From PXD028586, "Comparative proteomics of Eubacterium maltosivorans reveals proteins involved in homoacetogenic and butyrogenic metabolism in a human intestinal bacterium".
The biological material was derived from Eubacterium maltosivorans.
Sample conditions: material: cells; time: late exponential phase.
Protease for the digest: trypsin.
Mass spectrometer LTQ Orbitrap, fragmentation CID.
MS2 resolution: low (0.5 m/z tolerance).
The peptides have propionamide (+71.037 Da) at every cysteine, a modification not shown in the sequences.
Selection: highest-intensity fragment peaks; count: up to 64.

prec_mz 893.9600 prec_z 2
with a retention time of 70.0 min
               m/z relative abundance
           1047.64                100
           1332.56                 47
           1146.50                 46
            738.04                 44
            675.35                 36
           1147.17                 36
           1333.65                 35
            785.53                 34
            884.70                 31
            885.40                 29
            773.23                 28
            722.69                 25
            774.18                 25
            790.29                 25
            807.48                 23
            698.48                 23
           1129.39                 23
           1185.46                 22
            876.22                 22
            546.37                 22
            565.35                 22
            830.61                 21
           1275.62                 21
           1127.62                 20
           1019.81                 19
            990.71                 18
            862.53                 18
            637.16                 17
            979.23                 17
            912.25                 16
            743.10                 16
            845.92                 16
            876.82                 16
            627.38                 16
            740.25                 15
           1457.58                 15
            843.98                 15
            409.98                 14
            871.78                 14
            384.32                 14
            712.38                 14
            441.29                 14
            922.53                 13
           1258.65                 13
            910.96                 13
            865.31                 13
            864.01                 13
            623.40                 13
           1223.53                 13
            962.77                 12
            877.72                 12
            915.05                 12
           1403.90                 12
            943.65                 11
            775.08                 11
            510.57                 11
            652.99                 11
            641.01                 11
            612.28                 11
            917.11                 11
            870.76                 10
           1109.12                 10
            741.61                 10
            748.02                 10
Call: GAIAAAGEVGTVDEWGKR
Match probability: 99%
Alternatives: none close
Mods: none | Chemical formula: C77H123N23O26 | Theoretical neutral mass: 1785.9010 Da | Error: +2.5 ppm | Matched intensity: 38% | Bond coverage: 10 of 17 | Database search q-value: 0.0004 | Source protein: Small ribosomal subunit protein bS6 (rpsF, A0A4V1GM68) | Precursor neutral mass: 1785.905 Da | Stretches of unproven order: G1-A4, T11-V12, W15-R18
Labelled peaks: 546.37 is y4, 675.35 is y5, 790.29 is y6, 990.71 is y8, 1047.64 is y9, 1146.50 is y10, 1275.62 is y11, 1332.56 is y12, 1403.90 is y13, 738.04 is y14++, 384.32 is b5, 740.25 is b9, 623.40 is b8-H2O, 1223.53 is b14-H2O, 884.70 is parent-H2O++, 1333.65 is y12 M+1